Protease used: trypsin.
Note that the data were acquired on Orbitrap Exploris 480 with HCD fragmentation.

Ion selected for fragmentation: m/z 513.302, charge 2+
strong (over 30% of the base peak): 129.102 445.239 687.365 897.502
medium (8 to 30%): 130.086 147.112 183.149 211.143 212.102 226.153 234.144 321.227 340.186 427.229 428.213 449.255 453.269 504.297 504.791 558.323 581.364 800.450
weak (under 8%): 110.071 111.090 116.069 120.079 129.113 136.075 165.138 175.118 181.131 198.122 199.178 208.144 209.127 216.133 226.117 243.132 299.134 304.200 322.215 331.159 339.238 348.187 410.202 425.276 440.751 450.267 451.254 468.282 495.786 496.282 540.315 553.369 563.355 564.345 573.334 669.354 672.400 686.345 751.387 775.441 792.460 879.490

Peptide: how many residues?
The peptide is 9 residues long.

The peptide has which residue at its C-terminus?
It is lysine (K).

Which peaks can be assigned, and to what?
129.102 y1-H2O; 130.086 y1-NH3; 147.112 y1; 183.149 int. PI-CO; 208.144 b2-H2O; 209.127 b2-NH3; 211.143 int. PI; 212.102 int. PN; 216.133 y2-H2O; 226.153 b2; 234.144 y2; 243.132 int. IE; 299.134 int. PNS; 321.227 b3-H2O; 322.215 b3-NH3; 331.159 y3-NH3; 339.238 b3; 340.186 int. PIE; 348.187 y3; 427.229 y4-H2O; 428.213 y4-NH3; 445.239 y4; 449.255 y8++; 450.267 b4-H2O; 451.254 b4-NH3; 453.269 int. PIEI; 468.282 b4; 504.297 precursor-H2O++; 504.791 precursor-NH3++; 540.315 y5-H2O; 553.369 a5; 558.323 y5; 563.355 b5-H2O; 581.364 b5; 669.354 y6-H2O; 687.365 y6; 792.460 b7; 800.450 y7; 879.490 b8; 897.502 y8

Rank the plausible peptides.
{"KPIEIPNSK": 0.99}

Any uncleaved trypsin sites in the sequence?
Zero missed sites.